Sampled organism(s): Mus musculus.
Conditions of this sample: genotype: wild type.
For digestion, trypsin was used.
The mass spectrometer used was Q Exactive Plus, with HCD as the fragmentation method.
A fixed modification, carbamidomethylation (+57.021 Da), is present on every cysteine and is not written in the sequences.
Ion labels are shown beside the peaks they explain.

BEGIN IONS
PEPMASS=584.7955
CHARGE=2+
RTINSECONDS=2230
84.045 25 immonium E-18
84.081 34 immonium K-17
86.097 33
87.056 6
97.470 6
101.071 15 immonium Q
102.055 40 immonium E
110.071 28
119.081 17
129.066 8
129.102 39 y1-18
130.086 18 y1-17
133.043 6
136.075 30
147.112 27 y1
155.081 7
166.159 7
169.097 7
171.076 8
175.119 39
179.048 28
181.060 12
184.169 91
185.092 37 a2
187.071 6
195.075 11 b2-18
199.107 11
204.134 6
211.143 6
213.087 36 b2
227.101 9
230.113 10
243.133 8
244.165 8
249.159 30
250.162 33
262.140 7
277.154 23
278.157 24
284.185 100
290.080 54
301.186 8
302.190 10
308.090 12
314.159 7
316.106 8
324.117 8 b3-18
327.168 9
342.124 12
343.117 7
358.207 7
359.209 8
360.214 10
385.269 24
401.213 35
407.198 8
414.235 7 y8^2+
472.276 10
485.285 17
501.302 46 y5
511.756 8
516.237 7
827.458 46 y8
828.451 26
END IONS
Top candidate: DPEPTQPGTVK
Confidence: likely, 75%
Not ruled out: none close